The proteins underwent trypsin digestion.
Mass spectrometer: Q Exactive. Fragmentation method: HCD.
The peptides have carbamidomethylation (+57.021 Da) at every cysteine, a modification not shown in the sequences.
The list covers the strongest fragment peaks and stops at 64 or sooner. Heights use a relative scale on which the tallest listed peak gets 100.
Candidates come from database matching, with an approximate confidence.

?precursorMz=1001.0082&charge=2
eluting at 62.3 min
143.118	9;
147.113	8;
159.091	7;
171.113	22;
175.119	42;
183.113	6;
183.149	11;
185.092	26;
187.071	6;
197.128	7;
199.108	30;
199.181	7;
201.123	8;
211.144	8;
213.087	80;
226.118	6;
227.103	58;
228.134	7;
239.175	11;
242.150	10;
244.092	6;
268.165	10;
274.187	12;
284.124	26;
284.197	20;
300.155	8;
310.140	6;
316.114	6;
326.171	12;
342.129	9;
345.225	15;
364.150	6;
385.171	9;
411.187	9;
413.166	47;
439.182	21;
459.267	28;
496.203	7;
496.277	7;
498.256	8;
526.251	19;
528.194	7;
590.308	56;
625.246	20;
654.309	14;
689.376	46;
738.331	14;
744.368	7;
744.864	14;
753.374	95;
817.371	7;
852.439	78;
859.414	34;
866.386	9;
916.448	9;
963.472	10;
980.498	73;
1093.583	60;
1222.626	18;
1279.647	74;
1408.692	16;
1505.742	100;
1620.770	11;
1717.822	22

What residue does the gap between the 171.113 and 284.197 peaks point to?
The gap equals 113.084 and corresponds to leucine or isoleucine (L/I), which has a residue mass of 113.084.

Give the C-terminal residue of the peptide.
The residue is arginine (R).

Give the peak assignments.
| m/z | ion |
|---|---|
| 175.119 | y1 +R |
| 274.187 | y2 +V |
| 345.225 | y3 +A |
| 459.267 | y4 +N |
| 590.308 | y5 +M |
| 689.376 | y6 +V |
| 852.439 | y7 +Y |
| 980.498 | y8 +Q |
| 1093.583 | y9 +L |
| 1222.626 | y10 +E |
| 1279.647 | y11 +G |
| 1408.692 | y12 +E |
| 1505.742 | y13 +P |
| 753.374 | y13++ |
| 1620.770 | y14 +D |
| 1717.822 | y15 +P |
| 859.414 | y15++ |
| 171.113 | b2 +IG |
| 284.197 | b3 +I |
| 496.277 | b5 +PD |
| 963.472 | y8-NH3 |
| 744.368 | y13-H2O++ |
| 744.864 | y13-NH3++ |
| 143.118 | a2 |
| 183.149 | int. IP-CO |
| 185.092 | int. PD-CO |
| 187.071 | int. EG |
| 199.108 | int. PE-CO |
| 211.144 | int. IP |
| 213.087 | int. PD |
| 227.103 | int. PE |
| 242.150 | int. LQ |
| 268.165 | int. GIP |
| 284.124 | int. PEG |
| 300.155 | int. GEL |
| 310.140 | int. PDP |
| 316.114 | int. EGE |
| 326.171 | int. IPD |
| 342.129 | int. DPE |
| 413.166 | int. PEGE |
| 439.182 | int. PDPE |
| 496.203 | int. PDPEG |
| 526.251 | int. PEGEL |
| 625.246 | int. PDPEGE |
| 654.309 | int. PEGELQ |

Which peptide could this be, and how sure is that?
IGIPDPEGELQYVMNAVR
Posterior probability: 99%